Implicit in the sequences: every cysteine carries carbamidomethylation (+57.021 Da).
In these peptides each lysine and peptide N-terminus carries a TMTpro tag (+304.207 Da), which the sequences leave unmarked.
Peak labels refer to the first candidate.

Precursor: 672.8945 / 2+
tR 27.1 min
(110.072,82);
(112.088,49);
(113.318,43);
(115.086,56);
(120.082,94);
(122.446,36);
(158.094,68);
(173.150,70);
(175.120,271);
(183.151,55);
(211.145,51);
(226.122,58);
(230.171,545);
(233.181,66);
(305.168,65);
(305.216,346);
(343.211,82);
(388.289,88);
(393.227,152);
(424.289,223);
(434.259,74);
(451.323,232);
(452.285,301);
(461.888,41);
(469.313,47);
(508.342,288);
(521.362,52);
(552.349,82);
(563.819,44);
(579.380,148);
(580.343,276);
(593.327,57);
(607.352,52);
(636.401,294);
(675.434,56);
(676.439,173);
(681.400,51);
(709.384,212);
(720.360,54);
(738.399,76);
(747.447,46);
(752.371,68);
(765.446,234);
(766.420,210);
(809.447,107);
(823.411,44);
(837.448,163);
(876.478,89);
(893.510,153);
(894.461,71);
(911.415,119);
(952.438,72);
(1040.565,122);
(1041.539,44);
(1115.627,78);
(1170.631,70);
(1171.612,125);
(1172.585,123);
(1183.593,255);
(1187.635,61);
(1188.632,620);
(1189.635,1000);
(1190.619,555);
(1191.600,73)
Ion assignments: 451.323 (y1 +K), 508.342 (y2 +G), 579.380 (y3 +A), 636.401 (y4 +G), 765.446 (y5 +E), 893.510 (y6 +Q), 452.285 (b1 +F), 580.343 (b2 +Q), 709.384 (b3 +E), 766.420 (b4 +G), 837.448 (b5 +A), 894.461 (b6 +G), 747.447 (y5-H2O), 876.478 (y6-NH3), 424.289 (a1), 552.349 (a2), 681.400 (a3), 809.447 (a5), 120.082 (Imm-F), 305.216 (cleaved tag)
Putative peptide: FQEGAGK [0.99]
Chemical formula: C48[13C]14H99N11[15N]4O17
Error: +3.7 ppm
Intensity explained: 38%
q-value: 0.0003
Taxon: Mus musculus
Observed mass: 1343.774 Da
Residues whose order the peaks leave open: none

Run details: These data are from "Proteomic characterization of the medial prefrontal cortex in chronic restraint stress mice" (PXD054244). Sample origin: Mus musculus. Experimental condition: material: medial prefrontal cortex. Digestion: trypsin. Instrument: Orbitrap Fusion Lumos.